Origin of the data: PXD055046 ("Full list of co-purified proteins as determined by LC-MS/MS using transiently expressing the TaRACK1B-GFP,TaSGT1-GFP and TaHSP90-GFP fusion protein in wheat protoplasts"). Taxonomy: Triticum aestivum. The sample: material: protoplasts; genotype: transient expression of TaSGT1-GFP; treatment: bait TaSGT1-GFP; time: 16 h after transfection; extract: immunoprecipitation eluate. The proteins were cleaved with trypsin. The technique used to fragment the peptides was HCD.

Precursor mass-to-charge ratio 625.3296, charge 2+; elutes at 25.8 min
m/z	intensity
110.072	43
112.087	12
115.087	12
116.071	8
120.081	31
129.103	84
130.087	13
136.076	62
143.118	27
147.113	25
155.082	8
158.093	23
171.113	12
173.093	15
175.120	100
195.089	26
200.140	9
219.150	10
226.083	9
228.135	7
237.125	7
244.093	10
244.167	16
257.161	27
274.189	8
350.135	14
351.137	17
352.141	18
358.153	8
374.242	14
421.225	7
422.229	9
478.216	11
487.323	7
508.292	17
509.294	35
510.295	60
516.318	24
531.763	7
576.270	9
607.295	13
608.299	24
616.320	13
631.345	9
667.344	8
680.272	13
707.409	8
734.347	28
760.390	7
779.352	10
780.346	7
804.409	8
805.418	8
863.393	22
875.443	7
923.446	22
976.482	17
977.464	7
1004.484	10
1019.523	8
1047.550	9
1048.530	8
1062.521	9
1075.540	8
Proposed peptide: GIRYQ(+0.98)DEIVR [99%]
Formula: C54H88N16O18; Calculated monoisotopic mass: 1248.6463 Da; Error: -1.3 ppm; Precursor neutral mass: 1248.645 Da; Order taken from the database: G1-I2
Matched peaks:
112.087 immonium R-NH3
136.076 immonium Y
143.118 a2
158.093 y1-NH3
171.113 b2
175.120 y1
257.161 y2-NH3
274.189 y2
516.318 y4
531.763 y8-NH3++
616.320 p-H2O++
631.345 y5
734.347 b6
760.390 y6
863.393 b7
923.446 y7
976.482 b8
1047.550 a9
1062.521 y8-NH3
1075.540 b9